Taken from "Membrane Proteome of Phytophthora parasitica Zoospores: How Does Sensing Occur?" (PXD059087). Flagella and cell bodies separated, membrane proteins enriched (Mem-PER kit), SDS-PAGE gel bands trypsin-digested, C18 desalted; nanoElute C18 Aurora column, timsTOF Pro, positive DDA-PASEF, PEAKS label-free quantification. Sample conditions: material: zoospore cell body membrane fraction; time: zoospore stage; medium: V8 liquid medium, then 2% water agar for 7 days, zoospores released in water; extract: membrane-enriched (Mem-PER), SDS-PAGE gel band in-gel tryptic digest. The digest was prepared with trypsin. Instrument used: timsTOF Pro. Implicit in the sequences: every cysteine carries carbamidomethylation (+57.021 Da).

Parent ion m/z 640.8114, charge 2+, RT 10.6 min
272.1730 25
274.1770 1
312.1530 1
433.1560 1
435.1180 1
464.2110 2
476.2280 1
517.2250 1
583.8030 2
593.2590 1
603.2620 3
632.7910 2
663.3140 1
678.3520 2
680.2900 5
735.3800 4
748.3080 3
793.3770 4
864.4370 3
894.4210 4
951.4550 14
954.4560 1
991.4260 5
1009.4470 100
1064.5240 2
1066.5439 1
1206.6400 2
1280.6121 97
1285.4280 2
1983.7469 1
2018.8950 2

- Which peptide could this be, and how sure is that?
  DTLSEGYKDPR, firm, 99%

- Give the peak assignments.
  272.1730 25 y2
274.1770 1 unknown
312.1530 1 b3-H2O
433.1560 1 unknown
435.1180 1 unknown
464.2110 2 internal GYKD
476.2280 1 y8(2+)
517.2250 1 unknown
583.8030 2 unknown
593.2590 1 unknown
603.2620 3 b6
632.7910 2 unknown
663.3140 1 unknown
678.3520 2 y5
680.2900 5 unknown
735.3800 4 y6
748.3080 3 b7-H2O
793.3770 4 unknown
864.4370 3 y7
894.4210 4 b8
951.4550 14 y8
954.4560 1 unknown
991.4260 5 b9-H2O
1009.4470 100 b9
1064.5240 2 y9
1066.5439 1 unknown
1206.6400 2 unknown
1280.6121 97 precursor
1285.4280 2 unknown
1983.7469 1 unknown
2018.8950 2 unknown

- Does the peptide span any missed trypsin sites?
  Missed sites: 1, after K8.